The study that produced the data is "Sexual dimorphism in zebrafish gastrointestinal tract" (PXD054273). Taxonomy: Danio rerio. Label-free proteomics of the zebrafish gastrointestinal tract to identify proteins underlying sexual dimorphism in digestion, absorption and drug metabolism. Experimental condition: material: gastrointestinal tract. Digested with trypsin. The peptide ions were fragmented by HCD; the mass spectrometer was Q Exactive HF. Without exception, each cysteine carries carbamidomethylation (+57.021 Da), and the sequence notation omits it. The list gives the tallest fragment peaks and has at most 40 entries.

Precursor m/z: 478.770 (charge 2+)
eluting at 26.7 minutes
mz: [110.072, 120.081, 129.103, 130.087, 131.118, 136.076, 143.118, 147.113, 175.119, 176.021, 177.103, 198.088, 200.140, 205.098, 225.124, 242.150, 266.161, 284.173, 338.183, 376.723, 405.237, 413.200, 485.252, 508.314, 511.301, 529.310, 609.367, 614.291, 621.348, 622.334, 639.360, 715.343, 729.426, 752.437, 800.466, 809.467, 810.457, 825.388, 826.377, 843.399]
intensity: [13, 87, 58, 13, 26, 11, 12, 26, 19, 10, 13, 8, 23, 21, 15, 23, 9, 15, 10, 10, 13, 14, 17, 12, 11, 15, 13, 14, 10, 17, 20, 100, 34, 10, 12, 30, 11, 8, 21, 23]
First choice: FGLQQVHK (99%)
Chemical formula: C44H69N13O11
Calculated monoisotopic mass: 955.5240 Da
Share of listed intensity explained: 43%
Bonds covered: 6 of 7
Protein: Latexin isoform X1 (lxn, A0A8M3ASB5)
Organism: Danio rerio
Observed mass: 955.525 Da
Residues whose order the peaks leave open: Q5-V6
What each peak is:
| m/z | ion |
|---|---|
| 110.072 | immonium H |
| 120.081 | immonium F |
| 129.103 | y1-H2O |
| 130.087 | y1-NH3 |
| 147.113 | y1 |
| 177.103 | a2 |
| 205.098 | b2 |
| 266.161 | y2-H2O |
| 284.173 | y2 |
| 376.723 | y6 2+ |
| 405.237 | y7 2+ |
| 511.301 | y4 |
| 622.334 | y5-NH3 |
| 639.360 | y5 |
| 809.467 | y7 |